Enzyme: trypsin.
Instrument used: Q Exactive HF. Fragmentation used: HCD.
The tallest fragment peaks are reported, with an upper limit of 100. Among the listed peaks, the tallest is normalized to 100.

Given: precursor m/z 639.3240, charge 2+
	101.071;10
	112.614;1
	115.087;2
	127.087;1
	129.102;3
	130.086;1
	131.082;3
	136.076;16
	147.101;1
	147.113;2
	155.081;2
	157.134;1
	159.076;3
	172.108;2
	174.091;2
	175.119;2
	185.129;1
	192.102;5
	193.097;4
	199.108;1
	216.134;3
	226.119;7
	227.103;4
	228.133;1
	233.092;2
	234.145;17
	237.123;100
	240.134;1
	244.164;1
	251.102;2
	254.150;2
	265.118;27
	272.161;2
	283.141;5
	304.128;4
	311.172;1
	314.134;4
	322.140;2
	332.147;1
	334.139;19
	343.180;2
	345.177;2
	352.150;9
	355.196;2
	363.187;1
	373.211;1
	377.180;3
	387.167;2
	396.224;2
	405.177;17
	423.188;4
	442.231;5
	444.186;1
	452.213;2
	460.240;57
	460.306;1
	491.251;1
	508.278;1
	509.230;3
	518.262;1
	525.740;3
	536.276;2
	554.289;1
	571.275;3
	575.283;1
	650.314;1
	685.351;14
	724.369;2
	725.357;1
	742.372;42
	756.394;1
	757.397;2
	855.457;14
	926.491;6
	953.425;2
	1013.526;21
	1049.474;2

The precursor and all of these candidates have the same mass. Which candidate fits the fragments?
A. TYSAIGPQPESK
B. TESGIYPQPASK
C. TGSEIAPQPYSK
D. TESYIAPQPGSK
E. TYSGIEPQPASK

TYSAIGPQPESK, listed as A.

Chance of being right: 99%
Ion assignments: 237.12 is a2; 460.24 is y4; 742.37 is y7; 265.12 is b2; 1013.53 is y10; 334.14 is b3-18; 234.15 is y2; 405.18 is b4-18; 136.08 is immonium Y; 685.35 is y6; 855.46 is y8; 101.07 is immonium Q; 352.15 is b3; 226.12 is int. PQ; 926.49 is y9; 442.23 is y4-18; 283.14 is int. GPQ; 423.19 is b4; 227.10 is int. PE; 304.13 is int. YSA-18; 314.13 is int. PES; 159.08 is int. SA; 571.28 is y5-17; 216.13 is y2-18; 131.08 is int. SA-28; 129.10 is y1-18; 724.37 is y7-18; 155.08 is int. GP; 147.11 is y1; 254.15 is int. SAI-18; 322.14 is int. YSA; 272.16 is int. SAI; 233.09 is int. YS-18; 452.21 is int. PQPE; 536.28 is b5; 251.10 is int. YS; 343.18 is y6^2+; 396.22 is int. IGPQ; 345.18 is y3-18; 363.19 is y3; 157.13 is int. AI-28; 199.11 is int. PE-28; 508.28 is a5; 185.13 is int. AI; 130.09 is y1-17; 575.28 is b6-18; 518.26 is b5-18; 127.09 is int. GP-28